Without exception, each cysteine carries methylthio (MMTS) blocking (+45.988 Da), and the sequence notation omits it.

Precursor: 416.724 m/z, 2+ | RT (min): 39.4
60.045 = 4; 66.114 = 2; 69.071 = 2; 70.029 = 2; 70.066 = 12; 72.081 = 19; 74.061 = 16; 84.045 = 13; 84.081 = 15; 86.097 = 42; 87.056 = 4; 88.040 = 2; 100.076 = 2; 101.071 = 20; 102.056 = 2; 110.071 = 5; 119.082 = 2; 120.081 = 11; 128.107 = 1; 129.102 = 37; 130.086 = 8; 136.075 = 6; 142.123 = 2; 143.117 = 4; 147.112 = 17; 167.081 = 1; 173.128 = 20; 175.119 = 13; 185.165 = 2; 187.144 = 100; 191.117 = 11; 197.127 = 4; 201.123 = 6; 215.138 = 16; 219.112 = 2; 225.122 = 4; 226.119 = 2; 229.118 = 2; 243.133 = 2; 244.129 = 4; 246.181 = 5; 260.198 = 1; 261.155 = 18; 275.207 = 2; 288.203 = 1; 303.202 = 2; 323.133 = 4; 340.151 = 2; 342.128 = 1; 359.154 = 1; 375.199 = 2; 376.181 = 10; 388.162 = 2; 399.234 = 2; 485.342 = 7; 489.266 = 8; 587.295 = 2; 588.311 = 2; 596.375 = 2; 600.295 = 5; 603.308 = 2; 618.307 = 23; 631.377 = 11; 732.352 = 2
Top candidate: TIEIDNK
Probability: 98%
Could also be: none found
PTMs: none | Taxon: Saccharomyces cerevisiae | Neutral mass: 831.433 Da
Interpreted peaks: y1 (147.112); y2 (261.155); y3 (376.181); y4 (489.266); y5 (618.307); b2 (215.138); y1-H2O (129.102); y1-NH3 (130.086); y2-NH3 (244.129); y3-NH3 (359.154); y5-H2O (600.295); b2-H2O (197.127); a1 (74.061); a2 (187.144); int(ID-CO) (201.123); int(IE-H2O) (225.122); int(ID) (229.118); int(IE) (243.133); imm E-H2O (84.045); imm K-NH3 (84.081); imm L/I (86.097); imm N (87.056); imm D (88.040); imm E (102.056)

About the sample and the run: Material from Saccharomyces cerevisiae was analysed. The sample: material: whole cell lysate, affinity pulldown eluate; medium: YPD; time: mid-exponential phase. The peptides come from proteins digested with trypsin. For these measurements the instrument was Q Exactive.